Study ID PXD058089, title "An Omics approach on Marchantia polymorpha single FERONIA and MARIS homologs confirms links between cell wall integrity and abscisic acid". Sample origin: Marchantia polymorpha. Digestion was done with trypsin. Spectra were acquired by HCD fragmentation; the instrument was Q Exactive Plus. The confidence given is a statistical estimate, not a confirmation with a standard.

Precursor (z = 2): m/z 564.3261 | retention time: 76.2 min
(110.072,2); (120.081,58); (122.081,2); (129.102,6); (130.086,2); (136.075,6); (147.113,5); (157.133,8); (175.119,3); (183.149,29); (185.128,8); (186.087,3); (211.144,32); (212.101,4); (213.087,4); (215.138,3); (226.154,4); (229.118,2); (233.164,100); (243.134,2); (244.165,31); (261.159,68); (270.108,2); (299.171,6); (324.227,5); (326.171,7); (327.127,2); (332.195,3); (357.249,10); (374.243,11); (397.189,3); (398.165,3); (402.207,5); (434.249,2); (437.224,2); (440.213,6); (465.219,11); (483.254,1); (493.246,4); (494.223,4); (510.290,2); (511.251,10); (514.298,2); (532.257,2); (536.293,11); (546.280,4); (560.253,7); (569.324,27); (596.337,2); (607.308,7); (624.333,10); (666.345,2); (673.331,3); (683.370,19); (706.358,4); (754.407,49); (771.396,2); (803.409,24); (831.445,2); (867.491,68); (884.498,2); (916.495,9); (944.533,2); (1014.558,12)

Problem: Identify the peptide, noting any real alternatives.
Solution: LFLANPDLPK
Posterior probability: 0.99

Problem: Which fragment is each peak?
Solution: 147.113 y1, 244.165 y2, 357.249 y3, 569.324 y5, 683.370 y6, 754.407 y7, 867.491 y8, 434.249 y8++, 1014.558 y9, 261.159 b2, 374.243 b3, 771.396 b7, 129.102 y1-H2O, 130.086 y1-NH3, 226.154 y2-H2O, 666.345 y6-NH3, 233.164 a2, 157.133 LA-CO internal, 183.149 LP-CO internal, 185.128 LA internal, 186.087 AN internal, 211.144 LP internal, 212.101 NP internal, 213.087 PD internal, 229.118 DL internal, 299.171 LAN internal, 326.171 PDL internal, 327.127 NPD internal, 332.195 FLA internal, 398.165 ANPD internal, 440.213 NPDL internal, 120.081 imm F